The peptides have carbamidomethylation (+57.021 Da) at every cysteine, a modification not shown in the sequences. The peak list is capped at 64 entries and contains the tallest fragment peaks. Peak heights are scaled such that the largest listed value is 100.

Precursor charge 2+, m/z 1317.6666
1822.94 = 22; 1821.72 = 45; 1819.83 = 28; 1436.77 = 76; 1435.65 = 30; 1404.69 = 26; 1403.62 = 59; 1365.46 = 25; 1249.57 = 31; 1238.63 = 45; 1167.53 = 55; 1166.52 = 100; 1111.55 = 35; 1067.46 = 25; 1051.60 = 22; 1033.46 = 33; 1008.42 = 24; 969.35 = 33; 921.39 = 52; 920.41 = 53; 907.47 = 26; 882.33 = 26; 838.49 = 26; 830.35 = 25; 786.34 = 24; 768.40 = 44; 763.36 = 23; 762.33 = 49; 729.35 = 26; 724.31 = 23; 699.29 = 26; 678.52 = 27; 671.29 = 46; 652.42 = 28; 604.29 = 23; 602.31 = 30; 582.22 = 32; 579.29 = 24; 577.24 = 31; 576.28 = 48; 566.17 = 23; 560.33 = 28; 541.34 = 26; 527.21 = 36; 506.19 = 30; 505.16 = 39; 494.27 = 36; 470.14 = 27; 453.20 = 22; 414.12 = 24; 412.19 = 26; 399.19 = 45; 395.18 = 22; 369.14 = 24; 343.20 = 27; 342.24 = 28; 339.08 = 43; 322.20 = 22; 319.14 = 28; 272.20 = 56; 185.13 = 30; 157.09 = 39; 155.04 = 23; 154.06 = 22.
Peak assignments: 319.14 -> y3 +GDK; 505.16 -> y4 +W; 576.28 -> y5 +A; 762.33 -> y6 +W; 920.41 -> y8 +GT; 1033.46 -> y9 +I; 1403.62 -> y12 +PIC; 155.04 -> b2-H2O; 470.14 -> b5-H2O; 527.21 -> b6-H2O; 729.35 -> b8-H2O; 786.34 -> b9-H2O; 763.36 -> y6 13C; 1404.69 -> y12 13C
What it could be:
  ATTTLGTTGITVNPICIGTWAWGDK (good)
Chemical formula: C117H184N30O37S | Calculated mass: 2633.3159 Da | Error: +1.0 ppm | Explained intensity: 23% | From protein: Aldo/keto reductase (Tery_0458, Q119A8) | Species: Trichodesmium erythraeum

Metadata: The sample derives from Trichodesmium erythraeum IMS101. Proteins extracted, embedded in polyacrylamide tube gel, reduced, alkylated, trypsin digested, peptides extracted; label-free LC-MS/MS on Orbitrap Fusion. The peptides come from proteins digested with trypsin. Data acquired on Orbitrap Fusion. Low-resolution MS/MS; allow 0.5 m/z on fragment masses.